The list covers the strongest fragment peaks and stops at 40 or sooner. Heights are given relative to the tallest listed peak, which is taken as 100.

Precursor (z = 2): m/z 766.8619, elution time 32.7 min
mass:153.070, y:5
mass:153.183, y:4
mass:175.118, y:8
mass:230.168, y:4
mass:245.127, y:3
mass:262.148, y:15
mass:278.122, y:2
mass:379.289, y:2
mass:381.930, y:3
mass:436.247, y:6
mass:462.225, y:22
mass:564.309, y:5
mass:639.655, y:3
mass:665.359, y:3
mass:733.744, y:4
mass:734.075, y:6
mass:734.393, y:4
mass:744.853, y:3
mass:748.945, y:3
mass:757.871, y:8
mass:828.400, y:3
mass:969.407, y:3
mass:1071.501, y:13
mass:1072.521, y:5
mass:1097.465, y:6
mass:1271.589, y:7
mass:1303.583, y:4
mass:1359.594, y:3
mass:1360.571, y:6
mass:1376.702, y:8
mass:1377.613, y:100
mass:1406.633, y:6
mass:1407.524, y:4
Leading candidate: [TMTpro]-MQTYQDAESR
Reliability: 99%
Other candidates: -
Elemental formula: C57[13C]7H102N16[15N]2O23S; Monoisotopic mass: 1531.7261 Da; Backbone bonds with an ion: 6 of 9; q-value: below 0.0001; Neutral mass: 1531.709 Da; Order taken from the database: Y4-D6, A7-E8
Peak assignments:
ion	m/z
y4	462.225
y2	262.148
b6	1071.501
precursor-H2O²⁺	757.871
y1	175.118
b8	1271.589
b1	436.247
y9	1097.465
b2	564.309
y2-NH3	245.127
y8	969.407
b3	665.359

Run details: Species listed for the study: Homo sapiens and Bos taurus. The sample: strain: Expi293; material: cell line tryptic peptides; treatment: Tris quench. Digestion was done with trypsin. Spectra were acquired by HCD fragmentation; the instrument was Orbitrap Ascend.